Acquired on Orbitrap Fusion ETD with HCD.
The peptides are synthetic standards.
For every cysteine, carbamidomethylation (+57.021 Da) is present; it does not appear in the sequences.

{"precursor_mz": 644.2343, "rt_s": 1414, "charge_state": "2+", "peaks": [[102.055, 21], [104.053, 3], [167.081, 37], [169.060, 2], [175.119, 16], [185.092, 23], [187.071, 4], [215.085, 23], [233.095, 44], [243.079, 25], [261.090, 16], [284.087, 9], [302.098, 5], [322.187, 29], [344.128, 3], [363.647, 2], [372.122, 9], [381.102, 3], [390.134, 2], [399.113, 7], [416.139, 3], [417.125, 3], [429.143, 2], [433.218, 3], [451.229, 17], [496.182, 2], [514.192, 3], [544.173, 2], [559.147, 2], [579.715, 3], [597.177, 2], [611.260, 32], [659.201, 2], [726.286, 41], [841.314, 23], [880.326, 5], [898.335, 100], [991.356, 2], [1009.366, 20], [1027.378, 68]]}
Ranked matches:
  EMEGDDCEFR (99%)
Molecular formula: C50H74N14O22S2
Order not shown by the fragments: none
Assignments: 175.12 [y1]; 322.19 [y2]; 451.23 [y3]; 611.26 [y4]; 726.29 [y5]; 363.65 [y5++]; 841.31 [y6]; 898.34 [y7]; 1027.38 [y8]; 514.19 [y8++]; 579.72 [y9++]; 261.09 [b2]; 390.13 [b3]; 433.22 [y3-H2O]; 880.33 [y7-H2O]; 1009.37 [y8-H2O]; 243.08 [b2-H2O]; 372.12 [b3-H2O]; 429.14 [b4-H2O]; 544.17 [b5-H2O]; 659.20 [b6-H2O]; 102.06 [a1]; 233.10 [a2]; 169.06 [EG-H2O internal]; 187.07 [EG internal]; 284.09 [EGD-H2O internal]; 302.10 [EGD internal]; 417.13 [EGDD internal]; 104.05 [imm M]